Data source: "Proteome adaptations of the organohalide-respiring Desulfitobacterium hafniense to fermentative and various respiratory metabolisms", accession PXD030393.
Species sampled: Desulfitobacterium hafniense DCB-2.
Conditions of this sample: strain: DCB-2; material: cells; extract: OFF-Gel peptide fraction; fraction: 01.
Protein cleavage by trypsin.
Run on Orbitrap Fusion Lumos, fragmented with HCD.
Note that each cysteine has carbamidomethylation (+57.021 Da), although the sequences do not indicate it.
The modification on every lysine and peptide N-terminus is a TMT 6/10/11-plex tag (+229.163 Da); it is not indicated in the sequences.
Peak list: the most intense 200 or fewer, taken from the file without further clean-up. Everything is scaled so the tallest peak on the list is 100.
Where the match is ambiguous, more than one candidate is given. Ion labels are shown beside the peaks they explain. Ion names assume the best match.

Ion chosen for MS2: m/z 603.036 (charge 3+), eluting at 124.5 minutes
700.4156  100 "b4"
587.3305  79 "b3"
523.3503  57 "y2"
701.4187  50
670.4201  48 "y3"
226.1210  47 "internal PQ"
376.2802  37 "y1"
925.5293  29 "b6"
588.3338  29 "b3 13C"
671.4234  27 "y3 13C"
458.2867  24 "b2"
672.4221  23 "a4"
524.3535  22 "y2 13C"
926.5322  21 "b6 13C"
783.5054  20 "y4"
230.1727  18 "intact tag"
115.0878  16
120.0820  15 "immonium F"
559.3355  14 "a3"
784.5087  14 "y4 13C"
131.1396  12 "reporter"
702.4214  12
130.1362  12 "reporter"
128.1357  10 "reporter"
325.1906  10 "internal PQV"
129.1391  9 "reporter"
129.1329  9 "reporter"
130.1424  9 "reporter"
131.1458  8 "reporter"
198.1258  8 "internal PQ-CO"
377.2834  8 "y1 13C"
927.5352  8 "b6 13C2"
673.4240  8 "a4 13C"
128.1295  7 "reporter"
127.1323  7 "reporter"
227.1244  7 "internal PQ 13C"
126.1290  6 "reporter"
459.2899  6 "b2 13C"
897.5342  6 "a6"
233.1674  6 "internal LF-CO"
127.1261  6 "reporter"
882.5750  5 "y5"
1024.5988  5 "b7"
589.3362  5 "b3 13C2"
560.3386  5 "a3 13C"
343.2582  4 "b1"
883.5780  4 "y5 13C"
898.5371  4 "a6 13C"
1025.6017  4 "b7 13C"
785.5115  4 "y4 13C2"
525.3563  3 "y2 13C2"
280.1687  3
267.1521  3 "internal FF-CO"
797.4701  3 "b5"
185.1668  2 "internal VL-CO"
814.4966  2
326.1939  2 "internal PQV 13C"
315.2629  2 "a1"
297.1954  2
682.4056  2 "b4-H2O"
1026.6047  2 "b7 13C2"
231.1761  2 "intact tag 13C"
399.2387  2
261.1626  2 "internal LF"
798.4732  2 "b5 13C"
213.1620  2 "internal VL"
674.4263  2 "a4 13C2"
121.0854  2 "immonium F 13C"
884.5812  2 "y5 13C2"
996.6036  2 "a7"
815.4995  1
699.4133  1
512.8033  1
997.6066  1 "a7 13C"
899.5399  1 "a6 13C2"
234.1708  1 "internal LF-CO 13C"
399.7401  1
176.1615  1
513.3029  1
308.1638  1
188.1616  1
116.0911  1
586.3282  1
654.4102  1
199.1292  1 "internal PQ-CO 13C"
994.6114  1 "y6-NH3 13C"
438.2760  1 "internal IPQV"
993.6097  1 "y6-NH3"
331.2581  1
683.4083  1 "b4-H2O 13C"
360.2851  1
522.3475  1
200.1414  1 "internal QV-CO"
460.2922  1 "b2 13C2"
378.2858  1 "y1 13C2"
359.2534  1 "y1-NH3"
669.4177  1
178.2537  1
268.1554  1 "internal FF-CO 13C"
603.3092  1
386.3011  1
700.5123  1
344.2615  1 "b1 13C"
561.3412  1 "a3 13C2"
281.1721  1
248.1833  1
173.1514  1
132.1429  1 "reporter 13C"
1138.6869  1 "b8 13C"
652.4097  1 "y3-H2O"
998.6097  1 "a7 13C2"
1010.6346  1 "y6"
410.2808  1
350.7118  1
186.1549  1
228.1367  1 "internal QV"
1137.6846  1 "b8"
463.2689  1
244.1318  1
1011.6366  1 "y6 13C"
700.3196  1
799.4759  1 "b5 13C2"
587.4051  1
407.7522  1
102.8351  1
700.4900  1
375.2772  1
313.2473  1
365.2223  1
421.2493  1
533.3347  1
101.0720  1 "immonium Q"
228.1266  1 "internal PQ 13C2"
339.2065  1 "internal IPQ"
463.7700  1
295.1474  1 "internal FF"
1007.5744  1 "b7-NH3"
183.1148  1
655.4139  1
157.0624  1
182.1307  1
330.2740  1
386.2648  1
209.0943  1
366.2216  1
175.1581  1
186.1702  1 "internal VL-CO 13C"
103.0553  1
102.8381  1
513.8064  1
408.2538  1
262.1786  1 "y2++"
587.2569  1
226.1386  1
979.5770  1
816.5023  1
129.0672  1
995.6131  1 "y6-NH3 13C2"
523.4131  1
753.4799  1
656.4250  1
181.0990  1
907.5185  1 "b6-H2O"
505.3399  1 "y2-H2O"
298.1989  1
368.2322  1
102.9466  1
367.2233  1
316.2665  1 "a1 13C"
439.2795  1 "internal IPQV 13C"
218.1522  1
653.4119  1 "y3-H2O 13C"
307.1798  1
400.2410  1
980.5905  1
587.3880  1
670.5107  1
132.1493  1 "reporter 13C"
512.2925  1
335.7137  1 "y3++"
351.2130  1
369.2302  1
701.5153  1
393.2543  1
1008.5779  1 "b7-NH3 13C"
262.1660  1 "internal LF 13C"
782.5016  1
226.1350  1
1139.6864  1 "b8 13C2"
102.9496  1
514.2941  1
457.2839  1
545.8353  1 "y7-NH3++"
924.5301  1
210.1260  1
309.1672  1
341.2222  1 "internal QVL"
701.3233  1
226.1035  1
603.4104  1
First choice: LDEIPQVLFFK
Confidence: 0.99
Chemical formula: C82[13C]8H141N15[15N]2O21; Explained intensity: 87%; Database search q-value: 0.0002; Protein match: Thioredoxin domain protein (Dhaf_0850, B8FX27); Observed mass: 1806.086 Da; Residues whose order the peaks leave open: none